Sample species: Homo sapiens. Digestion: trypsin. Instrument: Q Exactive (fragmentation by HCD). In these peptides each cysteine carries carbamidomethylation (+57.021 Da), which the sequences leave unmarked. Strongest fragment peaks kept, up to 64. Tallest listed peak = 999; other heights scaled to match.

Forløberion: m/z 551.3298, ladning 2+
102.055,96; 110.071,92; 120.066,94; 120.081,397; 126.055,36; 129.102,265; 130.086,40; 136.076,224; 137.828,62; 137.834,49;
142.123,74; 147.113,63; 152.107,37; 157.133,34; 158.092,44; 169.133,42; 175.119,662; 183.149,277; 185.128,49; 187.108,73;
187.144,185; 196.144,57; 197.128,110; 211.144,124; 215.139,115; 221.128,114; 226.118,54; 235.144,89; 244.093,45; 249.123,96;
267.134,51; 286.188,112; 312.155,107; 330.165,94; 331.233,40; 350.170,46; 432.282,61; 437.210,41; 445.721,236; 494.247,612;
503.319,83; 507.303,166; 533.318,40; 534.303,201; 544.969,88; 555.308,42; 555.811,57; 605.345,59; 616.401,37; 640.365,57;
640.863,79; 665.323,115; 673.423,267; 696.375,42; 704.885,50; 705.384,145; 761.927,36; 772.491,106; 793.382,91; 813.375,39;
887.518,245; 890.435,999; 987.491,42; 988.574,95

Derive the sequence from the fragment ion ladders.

Given a precursor m/z of 551.3298 and a charge of 2+, the neutral mass equals 1100.645 Da.

y fragments, read from the C-terminus, starting with one water and one proton (19.018):
y1 147.113: +128.095 = K
y3 331.233: +184.120 = possibly A + L/I (order not shown)
y4 432.282: +101.049 = T
y5 503.319: +71.037 = A
y6 616.401: +113.082 = L/I
y7 673.423: +57.022 = G
y8 772.491: +99.068 = V
y9 887.518: +115.027 = D
y10 988.574: +101.056 = T
How far from the last y ion to MH+? 113.08 = L/I

Reading the b ions from the N-terminus, with a proton (1.007) as the start:
b2 215.139: +214.132 = possibly L/I + T (order not shown)
b3 330.165: +115.026 = D

So far the sequence reads LTDVGLAT{184.120}K, with masses in place of the unread parts. Any L could be I.

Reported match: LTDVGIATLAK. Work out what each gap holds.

LA accounts for the 184.120 gap (calc. 184.121).
Whole peptide: calculated 1100.644 Da, measured 1100.645.

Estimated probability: 0.99
Peaks accounted for: y1 at 147.113, y3 at 331.233, y4 at 432.282, y5 at 503.319, y6 at 616.401, y7 at 673.423, y8 at 772.491, y9 at 887.518, y10 at 988.574, b2 at 215.139, b3 at 330.165, y1-H2O at 129.102, y1-NH3 at 130.086, b2-H2O at 197.128, b3-H2O at 312.155, a2 at 187.144
Probably co-isolated: LPPQDFLDR/2 at m/z 550.79, with y1 at 175.119, b2 at 211.144, y5 at 665.323, y6 at 793.382, y7 at 890.435, y8 at 987.491